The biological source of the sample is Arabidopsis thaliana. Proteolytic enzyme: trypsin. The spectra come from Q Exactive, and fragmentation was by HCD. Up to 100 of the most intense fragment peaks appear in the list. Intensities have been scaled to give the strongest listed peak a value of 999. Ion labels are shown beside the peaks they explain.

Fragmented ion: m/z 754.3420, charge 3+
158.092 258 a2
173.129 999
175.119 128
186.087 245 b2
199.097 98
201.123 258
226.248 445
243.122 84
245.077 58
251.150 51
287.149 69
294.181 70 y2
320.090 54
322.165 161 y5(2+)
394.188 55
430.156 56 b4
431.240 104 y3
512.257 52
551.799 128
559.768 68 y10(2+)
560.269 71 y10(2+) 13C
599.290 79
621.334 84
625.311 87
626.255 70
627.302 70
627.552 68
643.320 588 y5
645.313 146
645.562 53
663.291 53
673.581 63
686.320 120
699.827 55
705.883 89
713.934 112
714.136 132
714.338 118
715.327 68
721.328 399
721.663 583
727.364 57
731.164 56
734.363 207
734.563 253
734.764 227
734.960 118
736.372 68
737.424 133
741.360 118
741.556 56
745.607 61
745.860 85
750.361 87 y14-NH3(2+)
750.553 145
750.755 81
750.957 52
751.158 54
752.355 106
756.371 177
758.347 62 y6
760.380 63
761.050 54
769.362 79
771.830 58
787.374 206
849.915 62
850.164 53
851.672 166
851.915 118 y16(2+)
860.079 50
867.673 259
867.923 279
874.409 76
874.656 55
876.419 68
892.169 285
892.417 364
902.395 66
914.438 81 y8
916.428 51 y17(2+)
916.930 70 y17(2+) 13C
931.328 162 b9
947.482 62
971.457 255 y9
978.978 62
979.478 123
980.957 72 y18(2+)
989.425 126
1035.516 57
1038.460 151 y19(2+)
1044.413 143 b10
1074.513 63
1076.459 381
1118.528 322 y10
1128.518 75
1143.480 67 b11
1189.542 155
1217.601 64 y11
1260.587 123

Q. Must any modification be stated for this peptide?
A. Yes, list deamidation on N18.

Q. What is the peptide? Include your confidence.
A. NADEEEGGELVFGGVDPN[+0.9840]HFK
Assignment confidence: very high

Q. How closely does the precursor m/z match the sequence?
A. From the calculated m/z, 754.3380, an error of +5.4 ppm follows.

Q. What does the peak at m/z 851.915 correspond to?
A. What appears at m/z 851.915 is y16(2+), namely the last 16 residues (EGGELVFGGVDPNHFK), charge 2+.

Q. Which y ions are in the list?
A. y2, y3, y5, y6, y8, y9, y10, y11, y16, y17, y18 and y19.